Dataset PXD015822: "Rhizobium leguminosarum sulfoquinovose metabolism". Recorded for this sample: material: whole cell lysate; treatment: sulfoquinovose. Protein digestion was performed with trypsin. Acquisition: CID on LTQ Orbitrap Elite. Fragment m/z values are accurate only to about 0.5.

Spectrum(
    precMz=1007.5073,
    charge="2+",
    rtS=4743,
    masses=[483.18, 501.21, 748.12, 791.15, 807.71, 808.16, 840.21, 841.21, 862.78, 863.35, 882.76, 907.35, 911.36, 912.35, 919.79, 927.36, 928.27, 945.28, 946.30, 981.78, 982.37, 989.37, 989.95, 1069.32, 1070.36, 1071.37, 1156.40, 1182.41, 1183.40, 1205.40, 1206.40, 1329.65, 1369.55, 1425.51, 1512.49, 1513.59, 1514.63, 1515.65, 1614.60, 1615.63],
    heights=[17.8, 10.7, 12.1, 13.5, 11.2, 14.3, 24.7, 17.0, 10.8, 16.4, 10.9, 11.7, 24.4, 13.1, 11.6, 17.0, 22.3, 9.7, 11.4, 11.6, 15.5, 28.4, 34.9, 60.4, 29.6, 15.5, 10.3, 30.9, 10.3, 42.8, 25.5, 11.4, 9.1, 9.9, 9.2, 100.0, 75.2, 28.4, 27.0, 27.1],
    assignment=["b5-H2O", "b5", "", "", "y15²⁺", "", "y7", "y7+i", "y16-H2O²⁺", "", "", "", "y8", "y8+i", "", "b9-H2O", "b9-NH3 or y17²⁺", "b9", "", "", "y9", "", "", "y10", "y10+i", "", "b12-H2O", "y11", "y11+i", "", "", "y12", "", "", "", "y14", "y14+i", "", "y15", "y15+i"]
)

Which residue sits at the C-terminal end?
Residue: lysine (K).

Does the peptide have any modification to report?
None to report.

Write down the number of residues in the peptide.
Length: 19 residues.

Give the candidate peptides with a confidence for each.
* ASLQTPSFISAASFQETTK	0.99

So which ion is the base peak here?
The identity of the m/z 1513.59 peak is y14: the last 14 residues (PSFISAASFQETTK), charge 1+.

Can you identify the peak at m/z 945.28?
At m/z 945.28 the ion is b9, which denotes the first 9 residues (ASLQTPSFI), charge 1+.

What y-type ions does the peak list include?
y7, y8, y9, y10, y11, y12, y14 and y15.

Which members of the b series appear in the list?
b5 and b9.